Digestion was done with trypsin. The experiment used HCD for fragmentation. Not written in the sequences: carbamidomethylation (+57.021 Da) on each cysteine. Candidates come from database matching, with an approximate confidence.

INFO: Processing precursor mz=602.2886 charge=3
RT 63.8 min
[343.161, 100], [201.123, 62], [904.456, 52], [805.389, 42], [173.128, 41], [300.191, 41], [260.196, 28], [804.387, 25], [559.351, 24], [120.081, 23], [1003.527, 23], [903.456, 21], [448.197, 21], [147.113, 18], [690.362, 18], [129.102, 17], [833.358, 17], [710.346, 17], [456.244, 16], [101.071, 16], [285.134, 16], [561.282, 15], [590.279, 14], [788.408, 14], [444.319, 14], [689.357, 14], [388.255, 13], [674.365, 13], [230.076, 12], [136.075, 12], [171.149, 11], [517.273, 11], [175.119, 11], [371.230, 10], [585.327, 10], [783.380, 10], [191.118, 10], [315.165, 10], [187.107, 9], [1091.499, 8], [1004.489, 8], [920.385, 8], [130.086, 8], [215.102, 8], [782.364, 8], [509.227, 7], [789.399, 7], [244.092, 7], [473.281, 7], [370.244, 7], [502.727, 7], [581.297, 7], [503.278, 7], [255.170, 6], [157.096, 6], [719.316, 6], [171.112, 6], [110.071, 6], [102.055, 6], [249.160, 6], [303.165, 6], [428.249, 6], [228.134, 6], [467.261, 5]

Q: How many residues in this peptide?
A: Peptide length = 15 residues.

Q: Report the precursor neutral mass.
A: Using (m/z − 1.00728) × 3, the mass is 1803.844 Da.

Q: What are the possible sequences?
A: FHYILNPSNEGEQEK (almost certain)

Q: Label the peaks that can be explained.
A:
  147.113 y1
  590.279 y5
  719.316 y6
  833.358 y7
  509.227 y9++
  285.134 b2
  448.197 b3
  561.282 b4
  674.365 b5
  788.408 b6
  129.102 y1-H2O
  130.086 y1-NH3
  101.071 immonium Q
  102.055 immonium E
  110.071 immonium H
  120.081 immonium F
  136.075 immonium Y

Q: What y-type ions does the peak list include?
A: y1, y5, y6, y7 and y9.

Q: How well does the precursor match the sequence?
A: Error +0.7 ppm vs. calculated m/z 602.2882.

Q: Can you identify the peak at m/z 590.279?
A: The peak at m/z 590.279 is assigned to y5, which represents the last 5 residues (GEQEK), charge 1+.

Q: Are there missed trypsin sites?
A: None were missed.